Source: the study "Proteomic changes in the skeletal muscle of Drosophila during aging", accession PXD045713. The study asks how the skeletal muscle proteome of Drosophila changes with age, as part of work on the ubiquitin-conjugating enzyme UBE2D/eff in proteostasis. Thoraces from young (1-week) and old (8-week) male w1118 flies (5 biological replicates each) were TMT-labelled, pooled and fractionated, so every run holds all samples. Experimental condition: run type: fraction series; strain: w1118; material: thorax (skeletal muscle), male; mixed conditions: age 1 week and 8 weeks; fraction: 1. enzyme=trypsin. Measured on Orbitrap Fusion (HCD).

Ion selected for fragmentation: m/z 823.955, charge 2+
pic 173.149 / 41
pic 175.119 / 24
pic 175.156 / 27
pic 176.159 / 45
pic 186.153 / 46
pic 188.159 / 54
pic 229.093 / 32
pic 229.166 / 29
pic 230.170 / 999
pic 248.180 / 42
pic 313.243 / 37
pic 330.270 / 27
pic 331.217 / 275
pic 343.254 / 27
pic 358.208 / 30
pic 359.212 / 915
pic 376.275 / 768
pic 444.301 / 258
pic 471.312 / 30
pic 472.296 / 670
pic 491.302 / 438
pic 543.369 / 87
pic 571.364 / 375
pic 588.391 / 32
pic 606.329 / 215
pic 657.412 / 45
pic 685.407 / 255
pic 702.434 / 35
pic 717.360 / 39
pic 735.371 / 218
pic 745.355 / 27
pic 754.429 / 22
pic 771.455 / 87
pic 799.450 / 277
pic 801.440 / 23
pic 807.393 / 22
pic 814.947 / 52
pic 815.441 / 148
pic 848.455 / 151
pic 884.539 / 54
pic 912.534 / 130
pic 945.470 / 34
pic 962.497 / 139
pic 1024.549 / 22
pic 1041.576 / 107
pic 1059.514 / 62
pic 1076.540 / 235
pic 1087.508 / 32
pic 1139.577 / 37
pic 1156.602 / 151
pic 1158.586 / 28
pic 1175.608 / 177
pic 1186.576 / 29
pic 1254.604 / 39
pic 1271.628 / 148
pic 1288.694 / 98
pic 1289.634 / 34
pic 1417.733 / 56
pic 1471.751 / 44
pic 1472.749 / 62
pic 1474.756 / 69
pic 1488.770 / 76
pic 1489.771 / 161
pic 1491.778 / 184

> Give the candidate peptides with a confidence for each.
[TMT6plex]-EIVNNLEDDK[TMT6plex] (confidence 99%)

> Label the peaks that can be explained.
cleaved tag = 230.170, b1 = 359.212, y1 = 376.275, b2 = 472.296, y2 = 491.302, b3 = 571.364, b5 = 799.450, a1 = 331.217, a2 = 444.301, b4 = 685.407, y7 = 1076.540, y4 = 735.371, y3 = 606.329, y8 = 1175.608, y5 = 848.455, b8 = 1156.602, precursor-17(2+) = 815.441, b9 = 1271.628, y6 = 962.497, b6 = 912.534, b7 = 1041.576, y9 = 1288.694, a5 = 771.455, a3 = 543.369, y7-17 = 1059.514, a6 = 884.539, precursor-18(2+) = 814.947, a4 = 657.412, y4-18 = 717.360, b9-17 = 1254.604, b8-17 = 1139.577, y6-17 = 945.470, internal NN = 229.093, y8-17 = 1158.586, b7-17 = 1024.549

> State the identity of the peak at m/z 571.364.
The ion b3 gives the peak at m/z 571.364; it corresponds to the first 3 residues (EIV), charge 1+.

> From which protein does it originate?
Stretchin-Mlck, isoform U (Strn-Mlck, A0A0B4KG35), residues 3288 to 3297.

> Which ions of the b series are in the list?
b1, b2, b3, b4, b5, b6, b7, b8 and b9.

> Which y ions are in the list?
y1, y2, y3, y4, y5, y6, y7, y8 and y9.